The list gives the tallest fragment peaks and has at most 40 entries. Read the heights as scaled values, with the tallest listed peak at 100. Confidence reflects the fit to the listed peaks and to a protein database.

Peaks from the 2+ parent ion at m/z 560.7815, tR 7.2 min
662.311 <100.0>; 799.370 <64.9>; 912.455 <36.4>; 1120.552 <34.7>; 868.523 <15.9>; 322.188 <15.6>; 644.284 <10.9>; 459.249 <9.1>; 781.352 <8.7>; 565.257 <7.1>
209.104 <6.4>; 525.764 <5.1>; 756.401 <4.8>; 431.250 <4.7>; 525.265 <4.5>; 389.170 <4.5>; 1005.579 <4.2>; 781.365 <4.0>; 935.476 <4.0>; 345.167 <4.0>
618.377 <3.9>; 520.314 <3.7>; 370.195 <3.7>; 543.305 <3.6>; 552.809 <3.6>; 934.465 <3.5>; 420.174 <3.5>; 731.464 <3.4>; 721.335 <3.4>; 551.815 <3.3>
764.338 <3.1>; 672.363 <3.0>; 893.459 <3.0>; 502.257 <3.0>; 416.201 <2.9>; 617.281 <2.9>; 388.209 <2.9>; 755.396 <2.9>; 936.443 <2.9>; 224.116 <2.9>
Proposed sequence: AHIHPQMMR [confident]
Formula: C47H77N17O11S2
Theoretical neutral mass: 1119.5430 Da
Mass error: +4.9 ppm
Explained intensity: 71%
Order not fixed by the main ion series: Q6-R9
Fragment ions:
y4: 565.257
y5: 662.311
y6: 799.370
y7: 912.455
y8²⁺: 525.265
b2: 209.104
b3: 322.188
b4: 459.249
y3-NH3: 420.174
a4: 431.250
p: 1120.552
int(HIH): 388.209
y8²⁺ isotope: 525.764

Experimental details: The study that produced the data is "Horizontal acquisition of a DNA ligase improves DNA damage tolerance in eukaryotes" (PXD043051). Taxon: Adineta vaga. Digestion of the proteins employed trypsin. Recorded on timsTOF Pro.